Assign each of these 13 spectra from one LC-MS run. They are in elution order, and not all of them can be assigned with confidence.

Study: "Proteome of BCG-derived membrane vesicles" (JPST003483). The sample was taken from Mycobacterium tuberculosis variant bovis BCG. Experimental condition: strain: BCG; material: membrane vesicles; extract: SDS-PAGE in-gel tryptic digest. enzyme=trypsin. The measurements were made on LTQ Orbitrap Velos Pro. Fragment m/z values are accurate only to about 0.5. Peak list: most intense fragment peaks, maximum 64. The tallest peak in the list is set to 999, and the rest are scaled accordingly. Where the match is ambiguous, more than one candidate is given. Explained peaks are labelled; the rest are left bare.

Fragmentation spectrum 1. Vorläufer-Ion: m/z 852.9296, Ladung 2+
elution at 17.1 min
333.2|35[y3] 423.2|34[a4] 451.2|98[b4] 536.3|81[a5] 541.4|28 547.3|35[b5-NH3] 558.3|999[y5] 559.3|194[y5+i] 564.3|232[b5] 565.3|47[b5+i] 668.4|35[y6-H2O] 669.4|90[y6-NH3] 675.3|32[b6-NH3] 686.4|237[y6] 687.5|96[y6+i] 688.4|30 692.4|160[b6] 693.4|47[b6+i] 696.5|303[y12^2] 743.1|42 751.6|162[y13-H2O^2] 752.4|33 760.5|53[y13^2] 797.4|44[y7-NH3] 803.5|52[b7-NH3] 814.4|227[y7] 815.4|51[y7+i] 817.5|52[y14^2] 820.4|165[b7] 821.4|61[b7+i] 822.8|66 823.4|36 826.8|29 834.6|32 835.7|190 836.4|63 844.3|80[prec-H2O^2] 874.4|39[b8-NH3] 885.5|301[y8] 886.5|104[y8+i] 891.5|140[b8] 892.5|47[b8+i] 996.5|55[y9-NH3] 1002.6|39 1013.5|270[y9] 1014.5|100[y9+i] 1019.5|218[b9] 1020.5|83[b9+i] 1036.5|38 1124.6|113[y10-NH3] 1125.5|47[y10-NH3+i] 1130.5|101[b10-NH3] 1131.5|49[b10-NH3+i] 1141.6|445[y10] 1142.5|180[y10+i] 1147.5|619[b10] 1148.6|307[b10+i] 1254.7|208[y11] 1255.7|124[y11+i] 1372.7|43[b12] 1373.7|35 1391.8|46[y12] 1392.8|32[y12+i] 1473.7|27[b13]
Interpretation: ANQHLQQAQQPQTGR [0.99]
Mods: none
From protein: UPF0603 protein Rv2345 (Rv2345, P9WFJ5)

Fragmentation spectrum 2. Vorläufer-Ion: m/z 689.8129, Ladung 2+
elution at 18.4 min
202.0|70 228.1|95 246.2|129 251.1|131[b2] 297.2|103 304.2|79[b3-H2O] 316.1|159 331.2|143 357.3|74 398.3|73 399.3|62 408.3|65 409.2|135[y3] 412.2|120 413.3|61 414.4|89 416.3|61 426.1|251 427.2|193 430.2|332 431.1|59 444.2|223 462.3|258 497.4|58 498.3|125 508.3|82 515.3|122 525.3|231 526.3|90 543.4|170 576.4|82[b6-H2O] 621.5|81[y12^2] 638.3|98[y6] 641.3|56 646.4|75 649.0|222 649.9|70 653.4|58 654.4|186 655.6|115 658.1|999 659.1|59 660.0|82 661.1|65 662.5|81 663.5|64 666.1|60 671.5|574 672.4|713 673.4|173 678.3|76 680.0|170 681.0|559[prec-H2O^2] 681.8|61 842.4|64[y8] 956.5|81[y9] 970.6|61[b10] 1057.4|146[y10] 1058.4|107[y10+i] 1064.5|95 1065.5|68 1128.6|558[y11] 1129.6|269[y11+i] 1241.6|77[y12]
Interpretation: HLATNGM[+15.9949]GGDAYR [0.99]
Mods: oxidation on M7

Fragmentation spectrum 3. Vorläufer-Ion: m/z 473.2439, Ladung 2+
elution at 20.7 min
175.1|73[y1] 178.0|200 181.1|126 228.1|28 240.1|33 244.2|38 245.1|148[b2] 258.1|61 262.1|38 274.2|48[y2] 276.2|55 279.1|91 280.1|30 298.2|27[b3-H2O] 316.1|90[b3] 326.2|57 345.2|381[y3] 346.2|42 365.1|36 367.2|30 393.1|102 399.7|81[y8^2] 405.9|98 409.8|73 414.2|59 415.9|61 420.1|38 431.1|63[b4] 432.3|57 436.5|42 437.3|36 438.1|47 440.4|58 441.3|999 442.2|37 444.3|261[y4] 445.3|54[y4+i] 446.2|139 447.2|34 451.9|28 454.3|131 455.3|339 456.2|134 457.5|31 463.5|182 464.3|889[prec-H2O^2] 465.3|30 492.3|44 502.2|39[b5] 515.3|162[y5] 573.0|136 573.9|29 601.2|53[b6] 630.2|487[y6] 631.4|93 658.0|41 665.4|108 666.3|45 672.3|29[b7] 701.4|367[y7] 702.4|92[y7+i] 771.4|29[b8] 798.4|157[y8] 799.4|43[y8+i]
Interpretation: M[+15.9949]PADAVAVR [0.99]
Mods: oxidation on M1
From protein: Probable arabinosyltransferase B (embB, P9WNL7)

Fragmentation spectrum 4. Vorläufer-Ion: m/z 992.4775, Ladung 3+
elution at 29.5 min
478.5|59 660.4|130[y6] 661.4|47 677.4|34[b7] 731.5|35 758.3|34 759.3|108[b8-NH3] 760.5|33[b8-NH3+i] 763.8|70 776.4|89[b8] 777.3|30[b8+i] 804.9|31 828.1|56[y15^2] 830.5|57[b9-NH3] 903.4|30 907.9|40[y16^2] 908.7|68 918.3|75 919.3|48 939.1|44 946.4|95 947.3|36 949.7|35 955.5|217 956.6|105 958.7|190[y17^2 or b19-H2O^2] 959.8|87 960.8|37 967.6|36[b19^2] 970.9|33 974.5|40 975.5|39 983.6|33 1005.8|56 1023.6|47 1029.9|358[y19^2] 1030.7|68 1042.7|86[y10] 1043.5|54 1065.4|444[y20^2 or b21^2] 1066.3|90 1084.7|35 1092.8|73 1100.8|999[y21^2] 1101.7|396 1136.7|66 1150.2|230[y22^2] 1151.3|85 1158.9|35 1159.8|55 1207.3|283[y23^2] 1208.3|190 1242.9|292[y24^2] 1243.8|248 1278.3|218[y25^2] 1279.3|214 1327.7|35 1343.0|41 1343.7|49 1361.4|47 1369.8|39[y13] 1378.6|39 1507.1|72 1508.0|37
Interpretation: YGAEAANVAAAATC[+57.0215]ERPTEPVADGIDVTR [0.99]
Mods: carbamidomethylation on C14
From protein: Glycerol-3-phosphate dehydrogenase 1 (glpD1, P9WN81)

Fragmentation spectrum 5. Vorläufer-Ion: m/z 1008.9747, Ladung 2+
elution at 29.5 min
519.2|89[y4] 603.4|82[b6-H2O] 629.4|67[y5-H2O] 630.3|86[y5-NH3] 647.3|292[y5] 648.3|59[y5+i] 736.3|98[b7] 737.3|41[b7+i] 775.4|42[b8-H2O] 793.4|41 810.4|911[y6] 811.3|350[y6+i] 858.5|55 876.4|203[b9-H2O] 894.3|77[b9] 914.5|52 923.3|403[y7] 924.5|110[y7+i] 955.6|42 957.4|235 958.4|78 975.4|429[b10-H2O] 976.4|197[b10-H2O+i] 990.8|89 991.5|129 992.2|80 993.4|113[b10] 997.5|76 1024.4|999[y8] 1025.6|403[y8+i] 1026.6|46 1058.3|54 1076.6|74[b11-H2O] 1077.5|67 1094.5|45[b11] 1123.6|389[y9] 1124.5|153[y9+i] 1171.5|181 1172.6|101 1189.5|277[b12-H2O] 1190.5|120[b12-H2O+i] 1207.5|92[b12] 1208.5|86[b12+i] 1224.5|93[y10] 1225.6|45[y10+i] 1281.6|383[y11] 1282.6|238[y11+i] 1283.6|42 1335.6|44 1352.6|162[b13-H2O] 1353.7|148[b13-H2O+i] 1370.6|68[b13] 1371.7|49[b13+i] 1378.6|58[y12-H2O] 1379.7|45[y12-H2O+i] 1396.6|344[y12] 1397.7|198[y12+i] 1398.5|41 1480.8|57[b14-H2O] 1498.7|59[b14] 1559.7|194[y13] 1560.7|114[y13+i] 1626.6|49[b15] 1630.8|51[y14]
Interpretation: ATVDAYDGTVTLYQQDEK [0.99]
Mods: none
From protein: UPF0182 protein Rv3193c (Rv3193c, P9WFL3)

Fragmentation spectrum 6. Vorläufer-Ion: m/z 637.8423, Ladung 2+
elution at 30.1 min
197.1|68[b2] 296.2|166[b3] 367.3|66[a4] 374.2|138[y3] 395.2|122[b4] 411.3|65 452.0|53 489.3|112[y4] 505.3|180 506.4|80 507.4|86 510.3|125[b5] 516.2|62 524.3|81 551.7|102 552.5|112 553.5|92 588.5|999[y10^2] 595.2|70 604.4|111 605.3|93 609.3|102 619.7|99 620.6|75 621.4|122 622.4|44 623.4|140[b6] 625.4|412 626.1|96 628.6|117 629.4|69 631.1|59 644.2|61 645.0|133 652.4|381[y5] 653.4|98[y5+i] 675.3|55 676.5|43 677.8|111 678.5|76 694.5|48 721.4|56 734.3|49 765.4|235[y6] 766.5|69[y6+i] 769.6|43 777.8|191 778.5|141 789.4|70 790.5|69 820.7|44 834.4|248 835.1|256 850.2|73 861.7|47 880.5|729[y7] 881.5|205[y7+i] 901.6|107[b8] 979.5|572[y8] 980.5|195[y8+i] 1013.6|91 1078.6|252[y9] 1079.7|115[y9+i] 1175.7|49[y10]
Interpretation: VPVVDIYDAQR [0.99]
Mods: none
From protein: ABC transporter ATP-binding/permease protein Rv1747 (Rv1747, O65934)

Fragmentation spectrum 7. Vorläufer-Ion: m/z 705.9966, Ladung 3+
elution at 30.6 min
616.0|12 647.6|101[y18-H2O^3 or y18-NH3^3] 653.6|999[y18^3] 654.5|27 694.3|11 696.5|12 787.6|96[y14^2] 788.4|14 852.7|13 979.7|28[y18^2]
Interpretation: SAPGTEPFVPDFDTGAHSQR [0.60]

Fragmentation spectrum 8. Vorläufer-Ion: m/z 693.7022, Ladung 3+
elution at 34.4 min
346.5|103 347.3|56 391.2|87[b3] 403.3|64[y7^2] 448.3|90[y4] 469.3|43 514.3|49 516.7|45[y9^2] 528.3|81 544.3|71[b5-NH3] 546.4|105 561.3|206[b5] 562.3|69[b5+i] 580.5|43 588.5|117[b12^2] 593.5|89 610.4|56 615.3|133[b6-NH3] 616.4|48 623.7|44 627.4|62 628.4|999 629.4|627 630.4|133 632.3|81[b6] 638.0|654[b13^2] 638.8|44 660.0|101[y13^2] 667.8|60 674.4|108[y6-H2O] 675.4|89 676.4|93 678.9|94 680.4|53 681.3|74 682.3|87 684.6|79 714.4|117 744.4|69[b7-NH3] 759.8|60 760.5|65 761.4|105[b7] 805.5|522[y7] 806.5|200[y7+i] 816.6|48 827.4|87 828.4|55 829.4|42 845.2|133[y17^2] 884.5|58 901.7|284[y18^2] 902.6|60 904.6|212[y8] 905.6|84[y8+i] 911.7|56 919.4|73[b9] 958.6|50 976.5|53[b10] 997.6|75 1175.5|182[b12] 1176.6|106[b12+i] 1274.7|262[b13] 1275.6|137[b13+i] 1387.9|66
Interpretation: NYLGLAESAGAQVIPM[+15.9949]TTVK [0.99]
Mods: oxidation on M16
From protein: Cholesterol oxidase (choD, P9WMV9)

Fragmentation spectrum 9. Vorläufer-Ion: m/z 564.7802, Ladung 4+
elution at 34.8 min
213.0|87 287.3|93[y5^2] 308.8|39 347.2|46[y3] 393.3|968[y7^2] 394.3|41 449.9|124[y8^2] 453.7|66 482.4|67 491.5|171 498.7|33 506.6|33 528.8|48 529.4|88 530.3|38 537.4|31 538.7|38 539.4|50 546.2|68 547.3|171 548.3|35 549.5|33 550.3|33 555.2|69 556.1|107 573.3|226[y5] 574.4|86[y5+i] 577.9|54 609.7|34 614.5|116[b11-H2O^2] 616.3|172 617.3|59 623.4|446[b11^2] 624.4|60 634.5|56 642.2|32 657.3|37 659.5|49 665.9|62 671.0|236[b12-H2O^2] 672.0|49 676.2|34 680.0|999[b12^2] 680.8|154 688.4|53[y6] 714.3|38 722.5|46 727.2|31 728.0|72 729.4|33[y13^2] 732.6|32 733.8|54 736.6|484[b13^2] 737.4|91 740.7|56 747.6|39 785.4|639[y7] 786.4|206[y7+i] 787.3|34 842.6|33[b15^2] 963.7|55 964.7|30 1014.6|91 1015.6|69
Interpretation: GFQSIHESDMLLLPDPETAR [0.90]
Mods: none
From protein: Glutamine synthetase (glnA1, P9WN39)

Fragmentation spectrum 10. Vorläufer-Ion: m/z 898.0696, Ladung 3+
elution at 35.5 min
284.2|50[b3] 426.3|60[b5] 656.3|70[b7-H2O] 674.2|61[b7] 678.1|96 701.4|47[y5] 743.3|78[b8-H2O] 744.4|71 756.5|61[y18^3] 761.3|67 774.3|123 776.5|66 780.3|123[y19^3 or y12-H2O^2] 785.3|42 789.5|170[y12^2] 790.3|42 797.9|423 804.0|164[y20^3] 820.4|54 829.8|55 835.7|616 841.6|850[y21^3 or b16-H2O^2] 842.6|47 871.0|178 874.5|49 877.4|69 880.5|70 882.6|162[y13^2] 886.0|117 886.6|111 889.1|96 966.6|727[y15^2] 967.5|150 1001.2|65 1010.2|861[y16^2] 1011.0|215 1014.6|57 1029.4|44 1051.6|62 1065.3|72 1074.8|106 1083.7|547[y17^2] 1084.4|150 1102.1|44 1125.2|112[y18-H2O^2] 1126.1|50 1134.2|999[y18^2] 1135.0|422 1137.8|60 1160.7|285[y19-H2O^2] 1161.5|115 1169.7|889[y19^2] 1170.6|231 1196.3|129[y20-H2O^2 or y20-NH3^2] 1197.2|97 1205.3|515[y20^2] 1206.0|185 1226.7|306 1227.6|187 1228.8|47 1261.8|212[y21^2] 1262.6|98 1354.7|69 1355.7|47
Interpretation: AVLAATM[+15.9949]SPAWGM[+15.9949]YC[+57.0215]GYELFEHR [0.90]
Mods: oxidation on M7, oxidation on M13 and carbamidomethylation on C15
From protein: Alpha-1,4-glucan:maltose-1-phosphate maltosyltransferase (glgE, P9WQ17)

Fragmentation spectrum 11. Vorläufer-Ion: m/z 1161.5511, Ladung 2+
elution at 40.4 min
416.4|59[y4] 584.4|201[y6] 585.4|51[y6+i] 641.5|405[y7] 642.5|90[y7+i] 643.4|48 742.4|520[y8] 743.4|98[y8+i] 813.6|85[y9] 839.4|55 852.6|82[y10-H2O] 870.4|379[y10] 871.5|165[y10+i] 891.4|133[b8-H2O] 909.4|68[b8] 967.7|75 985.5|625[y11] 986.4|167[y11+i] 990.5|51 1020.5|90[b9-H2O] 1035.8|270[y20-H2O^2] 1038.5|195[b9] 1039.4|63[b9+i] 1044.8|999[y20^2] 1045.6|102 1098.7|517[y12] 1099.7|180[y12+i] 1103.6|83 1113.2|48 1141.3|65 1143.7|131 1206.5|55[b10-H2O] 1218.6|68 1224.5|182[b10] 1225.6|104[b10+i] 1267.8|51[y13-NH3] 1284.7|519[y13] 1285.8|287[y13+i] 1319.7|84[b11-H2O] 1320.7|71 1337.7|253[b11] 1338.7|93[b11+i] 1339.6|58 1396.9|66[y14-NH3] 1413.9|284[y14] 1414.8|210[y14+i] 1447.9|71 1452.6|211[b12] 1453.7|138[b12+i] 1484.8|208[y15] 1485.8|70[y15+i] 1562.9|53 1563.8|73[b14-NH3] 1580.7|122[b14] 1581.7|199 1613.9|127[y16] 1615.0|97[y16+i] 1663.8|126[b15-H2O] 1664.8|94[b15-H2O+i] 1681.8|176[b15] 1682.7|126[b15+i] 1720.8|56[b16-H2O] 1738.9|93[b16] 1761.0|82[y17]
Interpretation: FSPETFEAEWLDGATGPALGAR [0.99]
Mods: none

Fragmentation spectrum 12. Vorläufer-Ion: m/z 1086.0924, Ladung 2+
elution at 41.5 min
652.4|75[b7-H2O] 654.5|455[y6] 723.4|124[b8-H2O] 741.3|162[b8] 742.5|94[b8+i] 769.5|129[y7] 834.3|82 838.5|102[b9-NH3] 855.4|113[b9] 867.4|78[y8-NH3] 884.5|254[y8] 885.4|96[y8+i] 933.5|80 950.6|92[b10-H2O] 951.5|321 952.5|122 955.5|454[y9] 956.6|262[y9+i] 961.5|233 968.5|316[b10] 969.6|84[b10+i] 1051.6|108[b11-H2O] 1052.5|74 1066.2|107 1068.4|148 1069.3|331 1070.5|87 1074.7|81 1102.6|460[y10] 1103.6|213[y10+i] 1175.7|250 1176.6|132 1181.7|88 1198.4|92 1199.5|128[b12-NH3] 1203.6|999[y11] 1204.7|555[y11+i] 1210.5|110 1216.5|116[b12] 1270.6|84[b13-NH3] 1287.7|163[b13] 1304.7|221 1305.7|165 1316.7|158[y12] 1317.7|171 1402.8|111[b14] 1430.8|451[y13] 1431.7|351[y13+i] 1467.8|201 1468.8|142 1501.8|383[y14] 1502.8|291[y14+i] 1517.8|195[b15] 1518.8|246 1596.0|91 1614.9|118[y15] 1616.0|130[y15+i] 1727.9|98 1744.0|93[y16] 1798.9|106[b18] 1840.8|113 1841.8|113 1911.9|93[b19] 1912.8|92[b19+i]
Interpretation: GLGEAELANLTFADDPALLLK [0.90]
Mods: none

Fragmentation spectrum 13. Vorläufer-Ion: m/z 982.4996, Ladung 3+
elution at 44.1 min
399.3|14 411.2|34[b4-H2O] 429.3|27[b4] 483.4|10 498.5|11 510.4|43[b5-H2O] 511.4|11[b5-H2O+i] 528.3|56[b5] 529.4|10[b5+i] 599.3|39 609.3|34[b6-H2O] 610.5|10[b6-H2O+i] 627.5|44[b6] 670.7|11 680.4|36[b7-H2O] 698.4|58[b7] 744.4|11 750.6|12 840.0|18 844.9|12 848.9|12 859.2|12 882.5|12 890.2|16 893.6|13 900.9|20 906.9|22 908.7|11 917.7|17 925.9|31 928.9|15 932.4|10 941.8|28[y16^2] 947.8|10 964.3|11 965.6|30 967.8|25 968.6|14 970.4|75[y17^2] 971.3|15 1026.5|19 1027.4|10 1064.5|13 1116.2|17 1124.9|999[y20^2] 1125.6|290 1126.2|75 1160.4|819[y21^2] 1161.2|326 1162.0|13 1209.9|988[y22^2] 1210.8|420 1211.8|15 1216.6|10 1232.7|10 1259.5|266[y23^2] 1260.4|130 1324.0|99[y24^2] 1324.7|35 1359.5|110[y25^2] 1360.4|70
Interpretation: EVAEVVAPVLGWTAADIDREVANYMAR [0.90]
Mods: none
From protein: Glycerol-3-phosphate dehydrogenase 2 (glpD2, P9WN79)